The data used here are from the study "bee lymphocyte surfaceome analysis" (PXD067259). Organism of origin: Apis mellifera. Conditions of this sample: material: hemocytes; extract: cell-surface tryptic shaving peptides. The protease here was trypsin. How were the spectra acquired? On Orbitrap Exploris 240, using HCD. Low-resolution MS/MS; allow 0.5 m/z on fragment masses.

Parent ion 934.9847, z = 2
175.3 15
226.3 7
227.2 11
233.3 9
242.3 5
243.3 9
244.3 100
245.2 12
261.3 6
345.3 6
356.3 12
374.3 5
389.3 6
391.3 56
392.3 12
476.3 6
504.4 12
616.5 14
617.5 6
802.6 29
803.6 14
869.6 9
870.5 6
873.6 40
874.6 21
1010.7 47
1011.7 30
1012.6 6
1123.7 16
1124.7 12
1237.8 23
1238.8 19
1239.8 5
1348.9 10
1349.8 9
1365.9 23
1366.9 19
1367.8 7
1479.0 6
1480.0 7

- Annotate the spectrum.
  [(175.3, "y1+"), (616.5, "y5+"), (802.6, "y7+"), (873.6, "y8+"), (1010.7, "y9+"), (1123.7, "y10+"), (1237.8, "y11+"), (1365.9, "y12+"), (1479.0, "y13+"), (244.3, "b2+"), (391.3, "b3+"), (504.4, "b4+"), (1124.7, "b10+"), (1348.9, "y12-NH3+"), (226.3, "b2-H2O+"), (227.2, "b2-NH3+"), (374.3, "b3-NH3+"), (476.3, "a4+"), (392.3, "b3+ isotope"), (617.5, "y5+ isotope"), (803.6, "y7+ isotope"), (874.6, "y8+ isotope"), (1011.7, "y9+ isotope"), (1238.8, "y11+ isotope"), (1349.8, "y12-NH3+ isotope"), (1366.9, "y12+ isotope"), (1480.0, "y13+ isotope")]

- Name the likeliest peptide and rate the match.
  DQFIQNLHAGENTIIR (confidence 99%)